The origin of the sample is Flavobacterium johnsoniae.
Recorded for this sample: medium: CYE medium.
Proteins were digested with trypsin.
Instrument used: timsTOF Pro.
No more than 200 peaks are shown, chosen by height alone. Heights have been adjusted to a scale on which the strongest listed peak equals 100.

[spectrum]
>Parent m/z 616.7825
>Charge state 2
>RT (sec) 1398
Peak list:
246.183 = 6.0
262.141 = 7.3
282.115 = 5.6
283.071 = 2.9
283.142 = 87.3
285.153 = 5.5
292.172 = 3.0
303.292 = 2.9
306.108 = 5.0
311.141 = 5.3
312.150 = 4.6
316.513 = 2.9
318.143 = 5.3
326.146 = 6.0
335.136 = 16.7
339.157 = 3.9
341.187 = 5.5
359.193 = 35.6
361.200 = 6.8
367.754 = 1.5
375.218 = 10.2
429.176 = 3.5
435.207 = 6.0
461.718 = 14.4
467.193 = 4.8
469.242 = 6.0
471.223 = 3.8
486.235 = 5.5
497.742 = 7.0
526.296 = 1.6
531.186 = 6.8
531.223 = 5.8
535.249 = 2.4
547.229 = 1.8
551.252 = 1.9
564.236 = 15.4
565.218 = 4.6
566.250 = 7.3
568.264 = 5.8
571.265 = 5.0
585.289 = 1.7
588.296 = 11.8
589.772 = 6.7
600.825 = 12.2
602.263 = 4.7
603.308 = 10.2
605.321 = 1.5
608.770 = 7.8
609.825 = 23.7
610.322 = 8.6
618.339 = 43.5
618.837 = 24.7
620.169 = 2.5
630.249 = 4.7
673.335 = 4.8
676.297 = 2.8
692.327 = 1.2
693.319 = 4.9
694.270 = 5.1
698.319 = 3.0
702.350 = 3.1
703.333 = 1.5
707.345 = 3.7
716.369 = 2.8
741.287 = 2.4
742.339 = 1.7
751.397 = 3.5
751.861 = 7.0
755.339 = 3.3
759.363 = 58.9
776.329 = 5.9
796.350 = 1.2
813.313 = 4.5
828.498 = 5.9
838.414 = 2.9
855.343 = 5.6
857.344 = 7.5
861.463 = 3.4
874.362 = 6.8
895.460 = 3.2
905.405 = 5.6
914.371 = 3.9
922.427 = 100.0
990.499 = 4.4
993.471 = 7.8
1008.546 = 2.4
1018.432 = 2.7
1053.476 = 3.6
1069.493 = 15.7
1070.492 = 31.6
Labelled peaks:
262.141  y2 +DK
359.193  y3 +P
588.296  y5 +TQ
702.350  y6 +N
759.363  y7 +G
922.427  y8 +Y
461.718  y8^2+
1069.493  y9 +F
535.249  y9^2+
311.141  b2 +YF
531.223  b4 +YG
874.362  b7 +NTQ
341.187  y3-H2O
469.242  y4-H2O
571.265  y5-NH3
742.339  y7-NH3
905.405  y8-NH3
857.344  b7-NH3
283.142  a2
335.136  internal YGN
Top hit: YFYGNTQPDK
Posterior probability: 0.99
Close rivals: none in contention
Mods: none
Calculated mass: 1231.5510 Da
Share of listed intensity explained: 48%
Bonds covered: 7 of 9
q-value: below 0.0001